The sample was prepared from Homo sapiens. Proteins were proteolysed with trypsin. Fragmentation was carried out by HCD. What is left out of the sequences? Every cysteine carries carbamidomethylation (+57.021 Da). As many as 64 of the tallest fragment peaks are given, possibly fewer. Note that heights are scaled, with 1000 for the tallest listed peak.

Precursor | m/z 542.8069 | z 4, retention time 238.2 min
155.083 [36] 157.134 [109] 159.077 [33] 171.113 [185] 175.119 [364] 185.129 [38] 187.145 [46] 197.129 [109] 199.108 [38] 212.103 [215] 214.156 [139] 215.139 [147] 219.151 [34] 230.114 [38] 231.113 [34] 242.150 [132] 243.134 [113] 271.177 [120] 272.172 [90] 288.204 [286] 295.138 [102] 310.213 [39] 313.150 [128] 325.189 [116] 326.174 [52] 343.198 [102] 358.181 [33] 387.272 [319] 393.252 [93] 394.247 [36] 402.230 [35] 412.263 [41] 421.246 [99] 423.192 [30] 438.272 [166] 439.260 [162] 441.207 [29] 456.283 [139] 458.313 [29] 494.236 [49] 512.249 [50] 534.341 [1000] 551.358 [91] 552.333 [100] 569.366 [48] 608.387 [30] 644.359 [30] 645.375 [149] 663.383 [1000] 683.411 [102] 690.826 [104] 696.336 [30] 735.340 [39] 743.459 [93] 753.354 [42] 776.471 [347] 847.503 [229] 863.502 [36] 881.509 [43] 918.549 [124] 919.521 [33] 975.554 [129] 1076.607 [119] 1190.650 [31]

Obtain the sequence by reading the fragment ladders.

The precursor at m/z 542.8069 with charge 4+ has a neutral mass of 2167.198 Da.

y series, C-terminal residue first, counted from water plus a proton (19.018):
y1 175.119: +156.101 = R
y2 288.204: +113.085 = L/I
y3 387.272: +99.068 = V
y4 534.341: +147.069 = F
y5 663.383: +129.042 = E
y6 776.471: +113.088 = L/I
y7 847.503: +71.032 = A
y8 918.549: +71.046 = A
y9 975.554: +57.005 = G
y10 1076.607: +101.053 = T
y11 1190.650: +114.043 = N
MH+ - last y ion: 977.56 = an unread stretch

b ladder as read from the N-terminus, with a proton (1.007) as the base:
b2 242.150: +241.143 = a gap consistent with L/I + Q
b3 343.198: +101.048 = T
b4 456.283: +113.085 = L/I
b5 569.366: +113.083 = L/I
b(n) 683.411: +114.045 = possibly N, or G + G
b(n) 881.509: +198.098 = a gap consistent with P + T

Across the two ladders, b 881.509 to the complement of y 1190.650: 97.05 = P

Sequence with mass gaps: <gap 241.143>TLL<gap 114.045><gap 198.098>PNTGAALEFVLR. L stands for leucine or isoleucine, which have the same mass.

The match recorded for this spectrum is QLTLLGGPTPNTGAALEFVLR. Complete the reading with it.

Gap 241.143 -> QL (241.143)
Gap 114.045 -> GG (114.043)
Gap 198.098 -> PT (198.100)
Peptide mass: 2167.200 Da (calculated).

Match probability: 99%
Explained peaks: 155.083 is int GP; 157.134 is int AL-CO; 159.077 is int TG; 171.113 is int LG; 175.119 is y1; 185.129 is int AL; 187.145 is int LT-CO; 197.129 is int LT-H2O; 199.108 is int PT; 212.103 is int PN; 214.156 is a2; 215.139 is int LT; 230.114 is int TGA; 242.150 is b2; 243.134 is int LE; 271.177 is y2-NH3; 288.204 is y2; 295.138 is int TPN-H2O; 313.150 is int TPN; 325.189 is b3-H2O; 326.174 is b3-NH3; 343.198 is b3; 387.272 is y3; 438.272 is b4-H2O; 439.260 is b4-NH3; 441.207 is int PNTGA; 456.283 is b4; 512.249 is int PNTGAA; 534.341 is y4; 551.358 is b5-H2O; 552.333 is b5-NH3; 569.366 is b5; 644.359 is y12^2+; 645.375 is y5-H2O; 663.383 is y5; 683.411 is b7; 776.471 is y6; 847.503 is y7; 863.502 is b9-H2O; 881.509 is b9; 918.549 is y8; 975.554 is y9; 1076.607 is y10; 1190.650 is y11